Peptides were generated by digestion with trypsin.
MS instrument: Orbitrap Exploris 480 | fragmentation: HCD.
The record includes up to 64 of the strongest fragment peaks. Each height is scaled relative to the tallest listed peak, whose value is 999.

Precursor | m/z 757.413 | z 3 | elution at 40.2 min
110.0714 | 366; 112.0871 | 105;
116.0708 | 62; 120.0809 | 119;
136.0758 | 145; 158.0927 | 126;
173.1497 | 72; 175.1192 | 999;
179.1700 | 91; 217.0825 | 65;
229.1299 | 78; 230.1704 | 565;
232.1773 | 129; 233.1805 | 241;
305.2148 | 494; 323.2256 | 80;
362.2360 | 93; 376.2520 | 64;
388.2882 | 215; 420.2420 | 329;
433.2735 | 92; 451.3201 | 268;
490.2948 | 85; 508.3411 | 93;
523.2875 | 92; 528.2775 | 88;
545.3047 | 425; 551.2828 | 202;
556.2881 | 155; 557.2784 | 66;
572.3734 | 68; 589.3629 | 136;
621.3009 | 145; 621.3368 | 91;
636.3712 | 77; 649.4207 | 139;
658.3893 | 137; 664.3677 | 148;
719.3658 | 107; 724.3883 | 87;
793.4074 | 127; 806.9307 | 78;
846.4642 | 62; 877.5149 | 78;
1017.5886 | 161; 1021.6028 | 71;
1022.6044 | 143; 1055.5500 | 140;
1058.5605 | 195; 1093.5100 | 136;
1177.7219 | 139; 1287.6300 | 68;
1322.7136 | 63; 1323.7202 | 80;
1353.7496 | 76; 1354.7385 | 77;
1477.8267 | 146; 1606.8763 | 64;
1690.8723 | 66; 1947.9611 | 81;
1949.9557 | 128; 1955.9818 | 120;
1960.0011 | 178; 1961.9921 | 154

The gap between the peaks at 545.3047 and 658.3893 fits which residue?
Spacing 113.0846 -> leucine or isoleucine (L/I), residue mass 113.0841.

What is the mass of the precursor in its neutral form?
First m/z − 1.00728, then × 3: 2269.217 Da.

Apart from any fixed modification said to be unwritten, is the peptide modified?
Yes. Present: a TMTpro tag on the N-terminus and a TMTpro tag on K9.

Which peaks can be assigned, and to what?
y1 +R (175.1192), y5 (545.3047), y6 +L (658.3893), y8 +SK[+304.2071] (1177.7219), y8^2+ (589.3629), y11 +GQD (1477.8267), y12 +E (1606.8763), b1 +[+304.2071]-D (420.2420), b2 +M (551.2828), b3 +L (664.3677), b4 +E (793.4074), b7 +GQD (1093.5100), b9^2+ +SK[+304.2071] (806.9307), y1-NH3 (158.0927), y5-NH3 (528.2775), a2 (523.2875), a3 (636.3712), immonium R-NH3 (112.0871), whole tag (305.2148)

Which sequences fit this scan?
[+304.2071]-DMLEGQDSK[+304.2071]LPSSVR [0.99]

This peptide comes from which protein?
WD repeat-containing protein 37 (WDR37, Q9Y2I8), residues 41 to 55.

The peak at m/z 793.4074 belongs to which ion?
The identity of the m/z 793.4074 peak is b4: the first 4 residues (DMLE), charge 1+.

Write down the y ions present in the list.
y1, y5, y6, y8, y11 and y12.